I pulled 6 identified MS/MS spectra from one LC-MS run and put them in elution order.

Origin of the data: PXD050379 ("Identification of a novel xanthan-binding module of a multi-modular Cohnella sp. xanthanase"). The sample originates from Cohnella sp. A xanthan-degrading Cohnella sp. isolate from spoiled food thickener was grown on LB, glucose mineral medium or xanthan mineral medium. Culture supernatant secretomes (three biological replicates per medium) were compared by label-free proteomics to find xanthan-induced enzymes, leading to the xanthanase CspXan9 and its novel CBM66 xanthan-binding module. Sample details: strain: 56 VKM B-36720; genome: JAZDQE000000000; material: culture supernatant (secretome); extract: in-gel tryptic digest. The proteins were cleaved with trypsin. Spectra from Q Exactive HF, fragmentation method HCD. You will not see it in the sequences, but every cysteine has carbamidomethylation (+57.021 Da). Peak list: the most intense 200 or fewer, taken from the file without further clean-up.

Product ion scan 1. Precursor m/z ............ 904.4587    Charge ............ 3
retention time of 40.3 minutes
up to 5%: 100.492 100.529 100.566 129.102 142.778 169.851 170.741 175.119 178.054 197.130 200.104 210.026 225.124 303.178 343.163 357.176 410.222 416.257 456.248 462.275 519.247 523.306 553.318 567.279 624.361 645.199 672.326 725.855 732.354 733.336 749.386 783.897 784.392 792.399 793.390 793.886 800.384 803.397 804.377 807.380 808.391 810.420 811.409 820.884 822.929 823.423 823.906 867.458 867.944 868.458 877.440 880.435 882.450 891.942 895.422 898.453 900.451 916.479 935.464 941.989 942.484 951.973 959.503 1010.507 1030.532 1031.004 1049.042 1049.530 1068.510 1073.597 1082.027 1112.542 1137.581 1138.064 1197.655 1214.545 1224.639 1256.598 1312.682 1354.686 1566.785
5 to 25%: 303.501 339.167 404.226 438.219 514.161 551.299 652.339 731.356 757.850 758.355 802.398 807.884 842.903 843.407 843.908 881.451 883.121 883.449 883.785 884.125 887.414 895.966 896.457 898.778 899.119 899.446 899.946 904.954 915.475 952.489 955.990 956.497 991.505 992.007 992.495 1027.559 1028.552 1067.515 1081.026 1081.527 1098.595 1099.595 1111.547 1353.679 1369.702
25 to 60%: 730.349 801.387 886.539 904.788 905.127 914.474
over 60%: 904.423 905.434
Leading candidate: AQTHLTSAAADM[Oxidation]KGDVAILAPNDGTAR
Conf.: high
Mods: oxidation on M12 | Intensity explained: 46% | Bond coverage: 20 of 26 | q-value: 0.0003 | Protein: Sugar ABC transporter substrate-binding protein (chvE, A0ABT6TLF7) | Location: 233-259
Labelled peaks: y(1)+ 175.119; b(2)+ 200.104; GDVA internal 343.163; y(4)+ 404.226; b(4)+ 438.219; y(5)+ 519.247; b(5)+ 551.299; b(6)+ 652.339; y(7)+ 730.349; y(7)+ iso1 731.356; y(7)+ iso2 732.354; b(15)++ 757.850; b(15)++ iso1 758.355; b(8)-H2O+ 792.399; b(8)-NH3+ 793.390; y(8)+ 801.387; b(16)++ 807.380; b(16)++ iso1 807.884; b(16)++ iso2 808.391; b(8)+ 810.420; y(16)++ 822.929; y(16)++ iso1 823.423; b(17)++ 842.903; b(17)++ iso1 843.407; b(17)++ iso2 843.908; y(17)++ 880.435; b(9)+ 881.451; b(9)+ iso1 882.450; precursor-CH4SO+++ 883.121; precursor-CH4SO+++ iso1 883.449; precursor-CH4SO+++ iso2 883.785; precursor-CH4SO+++ iso3 884.125; y(9)-H2O+ 896.457; precursor-H2O+++ 898.453; b(18)++ 899.446; b(18)++ iso1 899.946; b(18)++ iso2 900.451; y(9)+ 914.474; y(9)+ iso1 915.475; y(9)+ iso2 916.479; b(10)-NH3+ 935.464; y(19)-H2O++ 942.484; b(10)+ 952.489; b(19)++ 955.990; b(19)++ iso1 956.497; b(20)++ 991.505; b(20)++ iso1 992.007; y(10)+ 1027.559; b(11)+ 1067.515; b(11)+ iso1 1068.510; y(22)++ 1081.026; y(22)++ iso1 1081.527; y(22)++ iso2 1082.027; y(11)+ 1098.595; y(11)+ iso1 1099.595; y(23)++ 1137.581; y(12)+ 1197.655; b(12)+ 1214.545; y(13)+ 1312.682; y(14)+ 1369.702

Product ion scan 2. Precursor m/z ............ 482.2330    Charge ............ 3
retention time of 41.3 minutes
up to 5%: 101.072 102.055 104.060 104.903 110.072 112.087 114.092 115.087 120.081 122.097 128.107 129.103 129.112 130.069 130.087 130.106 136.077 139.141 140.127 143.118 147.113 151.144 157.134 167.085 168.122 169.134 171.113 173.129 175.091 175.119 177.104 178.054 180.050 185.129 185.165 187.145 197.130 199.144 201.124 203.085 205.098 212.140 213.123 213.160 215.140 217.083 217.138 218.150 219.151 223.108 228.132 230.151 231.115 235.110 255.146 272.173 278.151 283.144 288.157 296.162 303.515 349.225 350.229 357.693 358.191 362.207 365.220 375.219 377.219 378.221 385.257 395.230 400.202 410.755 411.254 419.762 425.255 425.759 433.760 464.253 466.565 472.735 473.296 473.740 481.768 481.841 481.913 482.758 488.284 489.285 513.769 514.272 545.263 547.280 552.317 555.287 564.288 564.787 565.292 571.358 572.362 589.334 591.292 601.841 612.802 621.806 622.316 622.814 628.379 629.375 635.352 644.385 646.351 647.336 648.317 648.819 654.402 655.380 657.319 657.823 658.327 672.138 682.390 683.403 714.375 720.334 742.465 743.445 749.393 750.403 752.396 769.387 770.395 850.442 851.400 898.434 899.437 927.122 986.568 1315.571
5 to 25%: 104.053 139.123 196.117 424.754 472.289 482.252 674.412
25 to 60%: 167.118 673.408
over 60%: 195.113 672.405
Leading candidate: MADTKEFQEFAK
Conf.: fairly high
Mods: none | Intensity explained: 9% | Bond coverage: 10 of 11 | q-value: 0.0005 | Protein: ABC transporter substrate-binding protein (KB449_10490, A0ABT6TEX3) | Location: 218-229
Labelled peaks: imm. Q 101.072; imm. E 102.055; imm. M 104.053; imm. F 120.081; y(1)-H2O+ 129.103; y(1)-NH3+ 130.087; y(1)+ 147.113; a(2)+ 175.091; y(2)-NH3+ 201.124; b(2)+ 203.085; y(2)+ 218.150; y(2)+ iso1 219.151; y(3)+ 365.220; y(8)++ 513.769; y(8)++ iso1 514.272; y(9)-H2O++ 555.287; y(9)++ 564.288; y(9)++ iso1 564.787; y(9)++ iso2 565.292; y(10)-H2O++ 612.802; y(10)++ 621.806; y(5)+ 622.316; y(11)-H2O++ 648.317; y(11)-H2O++ iso1 648.819; y(11)++ 657.319; y(11)++ iso1 657.823; y(11)++ iso2 658.327; y(6)+ 769.387; y(6)+ iso1 770.395; y(7)+ 898.434; y(7)+ iso1 899.437

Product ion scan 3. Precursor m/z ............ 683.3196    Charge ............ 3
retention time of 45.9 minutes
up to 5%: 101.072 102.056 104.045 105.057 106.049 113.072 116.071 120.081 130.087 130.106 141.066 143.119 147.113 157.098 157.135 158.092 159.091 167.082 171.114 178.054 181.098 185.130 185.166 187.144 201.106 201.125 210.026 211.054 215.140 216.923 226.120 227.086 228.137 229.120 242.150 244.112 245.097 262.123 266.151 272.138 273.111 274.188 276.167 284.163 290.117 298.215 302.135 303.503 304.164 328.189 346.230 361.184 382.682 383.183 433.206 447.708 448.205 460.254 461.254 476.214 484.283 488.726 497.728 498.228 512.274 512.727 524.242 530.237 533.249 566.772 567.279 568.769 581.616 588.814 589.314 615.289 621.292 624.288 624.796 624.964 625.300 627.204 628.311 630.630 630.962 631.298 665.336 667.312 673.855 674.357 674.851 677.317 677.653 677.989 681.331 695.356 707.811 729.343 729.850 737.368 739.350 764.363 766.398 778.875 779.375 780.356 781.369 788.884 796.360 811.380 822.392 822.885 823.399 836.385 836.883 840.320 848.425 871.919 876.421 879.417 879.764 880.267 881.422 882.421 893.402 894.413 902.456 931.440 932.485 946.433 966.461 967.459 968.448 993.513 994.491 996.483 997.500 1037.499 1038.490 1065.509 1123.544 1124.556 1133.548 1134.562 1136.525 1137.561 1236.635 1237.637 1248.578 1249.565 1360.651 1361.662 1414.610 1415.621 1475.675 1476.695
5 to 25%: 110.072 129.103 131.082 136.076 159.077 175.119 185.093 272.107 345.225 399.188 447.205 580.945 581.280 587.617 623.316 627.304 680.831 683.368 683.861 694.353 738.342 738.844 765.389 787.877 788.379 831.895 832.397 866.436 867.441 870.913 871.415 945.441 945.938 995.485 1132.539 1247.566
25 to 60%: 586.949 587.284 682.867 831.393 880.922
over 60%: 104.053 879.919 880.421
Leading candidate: GTMPSVDIDHETAAYDAVR
Conf.: high
Mods: none | Intensity explained: 74% | Bond coverage: 17 of 18 | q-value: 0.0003 | Protein: Catabolite control protein A (ccpA, A0ABT6TI11) | Location: 152-170
Labelled peaks: imm. E 102.056; imm. M 104.053; imm. M iso1 105.057; imm. H 110.072; a(2)+ 131.082; imm. Y 136.076; b(2)-H2O+ 141.066; AV-CO internal 143.119; PS-CO internal 157.098; y(1)-NH3+ 158.092; b(2)+ 159.077; PS-H2O internal 167.082; AV internal 171.114; y(1)+ 175.119; PS internal 185.093; DI-CO internal 201.125; DI internal 229.120; a(3)+ 262.123; PSV-H2O internal 266.151; b(3)-H2O+ 272.107; b(3)-H2O+ iso1 273.111; y(2)+ 274.188; PSV internal 284.163; b(3)+ 290.117; SVD internal 302.135; VDI internal 328.189; y(3)+ 345.225; y(3)+ iso1 346.230; PSVD internal 399.188; y(4)+ 460.254; y(4)+ iso1 461.254; PSVDI internal 512.274; y(10)++ 566.772; y(10)++ iso1 567.279; y(16)+++ 586.949; y(16)+++ iso1 587.284; y(16)+++ iso2 587.617; y(5)+ 623.316; y(11)++ 624.288; PSVDID internal 627.304; PSVDID internal iso1 628.311; y(17)+++ 630.630; y(17)+++ iso1 630.962; y(17)+++ iso2 631.298; precursor-H2O+++ 677.317; precursor-H2O+++ iso1 677.653; precursor-H2O+++ iso2 677.989; y(12)++ 680.831; y(12)++ iso1 681.331; y(6)+ 694.353; y(6)+ iso1 695.356; y(13)-H2O++ 729.343; y(13)-H2O++ iso1 729.850; y(13)++ 738.342; y(13)++ iso1 738.844; y(13)++ iso2 739.350; y(7)+ 765.389; y(7)+ iso1 766.398; y(14)-H2O++ 778.875; y(14)-H2O++ iso1 779.375; y(14)++ 787.877; y(14)++ iso1 788.379; y(14)++ iso2 788.884; y(15)-H2O++ 822.392; y(15)++ 831.393; y(15)++ iso1 831.895; y(15)++ iso2 832.397; y(8)-H2O+ 848.425; y(8)+ 866.436; y(8)+ iso1 867.441; y(16)-H2O++ 870.913; y(16)-H2O++ iso1 871.415; y(16)-H2O++ iso2 871.919; y(16)++ 879.919; y(16)++ iso1 880.421; y(16)++ iso2 880.922; y(16)++ iso3 881.422; y(17)++ 945.441; y(17)++ iso1 945.938; y(17)++ iso2 946.433; y(9)+ 995.485; y(9)+ iso1 996.483; y(10)+ 1132.539; y(10)+ iso1 1133.548; y(11)+ 1247.566; y(11)+ iso1 1248.578; y(12)+ 1360.651; y(12)+ iso1 1361.662; y(13)+ 1475.675

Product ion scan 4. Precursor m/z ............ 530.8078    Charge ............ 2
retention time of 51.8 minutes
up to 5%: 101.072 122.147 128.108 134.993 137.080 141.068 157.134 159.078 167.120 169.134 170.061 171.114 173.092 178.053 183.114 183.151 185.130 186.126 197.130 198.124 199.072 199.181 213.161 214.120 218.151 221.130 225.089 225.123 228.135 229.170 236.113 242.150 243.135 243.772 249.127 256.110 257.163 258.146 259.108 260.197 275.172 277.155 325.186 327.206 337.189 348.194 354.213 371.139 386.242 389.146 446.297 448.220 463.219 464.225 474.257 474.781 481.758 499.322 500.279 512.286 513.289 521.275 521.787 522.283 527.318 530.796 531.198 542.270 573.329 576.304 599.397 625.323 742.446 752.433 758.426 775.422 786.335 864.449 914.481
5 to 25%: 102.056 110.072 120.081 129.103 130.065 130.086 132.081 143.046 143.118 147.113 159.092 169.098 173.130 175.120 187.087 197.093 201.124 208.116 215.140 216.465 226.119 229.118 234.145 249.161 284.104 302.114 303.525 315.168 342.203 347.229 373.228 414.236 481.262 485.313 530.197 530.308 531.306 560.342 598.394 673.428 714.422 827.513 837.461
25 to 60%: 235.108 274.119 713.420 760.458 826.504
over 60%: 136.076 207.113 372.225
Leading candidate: AYLDLLPQK
Conf.: high
Mods: none | Intensity explained: 48% | Bond coverage: 7 of 8 | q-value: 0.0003 | Protein: NADPH-dependent FMN reductase (ssuE, A0ABT6TD39) | Location: 88-96
Labelled peaks: imm. Q 101.072; y(1)-H2O+ 129.103; y(1)-NH3+ 130.086; imm. Y 136.076; imm. Y iso1 137.080; y(1)+ 147.113; PQ-CO internal 198.124; LD-CO internal 201.124; a(2)+ 207.113; a(2)+ iso1 208.116; PQ internal 226.119; LD internal 229.118; b(2)+ 235.108; b(2)+ iso1 236.113; YL-CO internal 249.161; y(2)-H2O+ 257.163; y(2)-NH3+ 258.146; y(2)+ 275.172; YL internal 277.155; LDL internal 342.203; b(3)+ 348.194; y(3)-H2O+ 354.213; y(3)+ 372.225; y(3)+ iso1 373.228; b(4)+ 463.219; b(4)+ iso1 464.225; y(4)+ 485.313; b(5)+ 576.304; y(5)+ 598.394; y(5)+ iso1 599.397; y(6)+ 713.420; y(6)+ iso1 714.422; y(7)+ 826.504; y(7)+ iso1 827.513

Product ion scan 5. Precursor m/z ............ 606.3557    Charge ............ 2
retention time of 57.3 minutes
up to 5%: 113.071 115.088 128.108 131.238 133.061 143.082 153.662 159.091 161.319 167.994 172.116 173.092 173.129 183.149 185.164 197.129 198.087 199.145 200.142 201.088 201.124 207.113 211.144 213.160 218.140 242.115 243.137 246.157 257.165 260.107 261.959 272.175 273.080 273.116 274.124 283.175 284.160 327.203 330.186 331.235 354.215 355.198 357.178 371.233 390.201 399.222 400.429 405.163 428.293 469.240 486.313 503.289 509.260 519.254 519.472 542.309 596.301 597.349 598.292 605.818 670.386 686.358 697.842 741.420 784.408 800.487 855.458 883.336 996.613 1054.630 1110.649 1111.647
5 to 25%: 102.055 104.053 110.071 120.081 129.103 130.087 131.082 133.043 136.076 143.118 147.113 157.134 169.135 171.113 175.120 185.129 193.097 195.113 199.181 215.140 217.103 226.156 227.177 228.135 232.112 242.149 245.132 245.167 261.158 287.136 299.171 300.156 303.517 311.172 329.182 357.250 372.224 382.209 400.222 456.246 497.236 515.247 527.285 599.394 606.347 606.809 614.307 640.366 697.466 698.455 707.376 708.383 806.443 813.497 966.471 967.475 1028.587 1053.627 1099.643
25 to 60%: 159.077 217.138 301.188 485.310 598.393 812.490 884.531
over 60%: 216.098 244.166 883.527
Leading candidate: TGGLADVIGALPK
Conf.: high
Mods: none | Intensity explained: 63% | Bond coverage: 12 of 12 | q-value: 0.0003 | Protein: Glycogen synthase (glgA, A0ABT6TF46) | Location: 16-28
Labelled peaks: y(1)-H2O+ 129.103; y(1)-NH3+ 130.087; a(2)+ 131.082; GL-CO internal 143.118; y(1)+ 147.113; LA-CO internal 157.134; b(2)+ 159.077; GL internal 171.113; LP-CO internal 183.149; LA internal 185.129; VI-CO internal 185.164; b(3)-H2O+ 198.087; LP internal 211.144; VI internal 213.160; b(3)+ 216.098; b(3)+ iso1 217.103; y(2)-H2O+ 226.156; GGL internal 228.135; GLA internal 242.149; y(2)+ 244.166; y(2)+ iso1 245.167; GGLA internal 299.171; LAD internal 300.156; a(4)+ 301.188; b(4)-H2O+ 311.172; b(4)+ 329.182; b(4)+ iso1 330.186; GLAD internal 357.178; y(3)+ 357.250; a(5)+ 372.224; b(5)-H2O+ 382.209; LADV internal 399.222; b(5)+ 400.222; y(4)+ 428.293; y(5)+ 485.310; y(5)+ iso1 486.313; b(6)-H2O+ 497.236; b(6)+ 515.247; b(7)-H2O+ 596.301; precursor-H2O++ 597.349; y(6)+ 598.393; y(6)+ iso1 599.394; y(7)+ 697.466; y(8)+ 812.490; y(8)+ iso1 813.497; b(10)+ 855.458; y(9)+ 883.527; y(9)+ iso1 884.531; y(10)+ 996.613; y(11)+ 1053.627; y(11)+ iso1 1054.630; y(12)+ 1110.649; y(12)+ iso1 1111.647

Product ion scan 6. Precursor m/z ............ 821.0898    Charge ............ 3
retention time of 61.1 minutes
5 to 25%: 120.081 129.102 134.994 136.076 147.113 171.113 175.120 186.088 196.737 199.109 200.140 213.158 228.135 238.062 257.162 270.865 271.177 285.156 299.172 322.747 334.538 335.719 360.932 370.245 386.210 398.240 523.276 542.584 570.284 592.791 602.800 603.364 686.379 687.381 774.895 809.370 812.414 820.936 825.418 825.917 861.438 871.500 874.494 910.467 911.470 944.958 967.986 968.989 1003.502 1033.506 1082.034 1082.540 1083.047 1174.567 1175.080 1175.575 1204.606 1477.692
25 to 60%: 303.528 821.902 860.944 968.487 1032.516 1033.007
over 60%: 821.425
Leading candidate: IGGAVEDVATAAEQFMGKPTEALR
Conf.: high
Mods: none | Intensity explained: 48% | Bond coverage: 13 of 23 | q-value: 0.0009 | Protein: Flotillin family protein (KB449_15910, A0ABT6TI35) | Location: 111-134
Labelled peaks: imm. F 120.081; b(2)+ 171.113; y(1)+ 175.120; GGA internal 186.088; PT internal 199.109; a(3)+ 200.140; b(3)+ 228.135; y(2)-NH3+ 271.177; GGAV internal 285.156; b(4)+ 299.172; a(5)+ 370.245; b(5)+ 398.240; y(6)+ 686.379; y(6)+ iso1 687.381; y(14)++ 774.895; b(9)+ 812.414; y(15)++ 825.418; y(15)++ iso1 825.917; y(16)++ 860.944; y(16)++ iso1 861.438; y(8)+ 871.500; y(17)++ 910.467; y(18)++ 967.986; y(18)++ iso1 968.487; y(18)++ iso2 968.989; y(19)++ 1032.516; y(20)++ 1082.034; y(20)++ iso1 1082.540; y(20)++ iso2 1083.047; y(23)++ 1174.567